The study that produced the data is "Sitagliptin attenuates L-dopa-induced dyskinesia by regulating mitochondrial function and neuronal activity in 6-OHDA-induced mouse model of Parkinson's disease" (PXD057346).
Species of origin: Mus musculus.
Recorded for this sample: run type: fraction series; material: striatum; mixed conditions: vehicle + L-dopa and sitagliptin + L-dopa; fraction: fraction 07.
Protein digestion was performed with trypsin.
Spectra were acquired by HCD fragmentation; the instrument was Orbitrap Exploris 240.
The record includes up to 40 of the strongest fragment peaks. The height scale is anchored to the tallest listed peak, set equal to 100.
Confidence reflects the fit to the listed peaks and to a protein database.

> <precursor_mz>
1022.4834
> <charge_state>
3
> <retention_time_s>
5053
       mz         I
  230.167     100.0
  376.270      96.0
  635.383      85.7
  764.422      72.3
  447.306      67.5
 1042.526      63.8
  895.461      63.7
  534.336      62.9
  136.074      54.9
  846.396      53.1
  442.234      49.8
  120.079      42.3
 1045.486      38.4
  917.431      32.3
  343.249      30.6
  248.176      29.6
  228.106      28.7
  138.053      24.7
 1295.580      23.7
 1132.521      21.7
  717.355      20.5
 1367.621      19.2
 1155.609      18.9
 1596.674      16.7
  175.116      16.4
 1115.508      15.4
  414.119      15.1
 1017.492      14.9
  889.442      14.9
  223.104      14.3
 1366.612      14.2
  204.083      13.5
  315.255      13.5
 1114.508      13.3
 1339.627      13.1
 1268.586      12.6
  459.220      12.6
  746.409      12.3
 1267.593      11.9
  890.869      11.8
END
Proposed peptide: RAVDFQEAQSYADDNSLLFMETSAK(tmt)
Probability: 99%
Also possible: -
Elemental formula: C130[13C]4H206N33[15N]O46S
Precursor mass error: -12.0 ppm
Matched intensity: 84%
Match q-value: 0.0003
Protein match: Ras-related protein Rab-5A (Rab5a, Q9CQD1)
Species: Mus musculus
Observed mass: 3064.428 Da
Labelled peaks: 120.079 (immonium F); 136.074 (immonium Y); 230.167 (cleaved tag); 376.270 (y1); 442.234 (b4); 447.306 (y2); 459.220 (b8²⁺); 534.336 (y3); 635.383 (y4); 717.355 (b6); 746.409 (y5-H2O); 764.422 (y5); 846.396 (b7); 889.442 (a8); 895.461 (y6); 917.431 (b8); 1017.492 (a9); 1042.526 (y7); 1045.486 (b9); 1114.508 (b10-H2O); 1115.508 (b10-H2O isotope); 1132.521 (b10); 1155.609 (y8); 1267.593 (a11); 1268.586 (a11 isotope); 1295.580 (b11); 1366.612 (b12); 1367.621 (b12 isotope); 1596.674 (b14)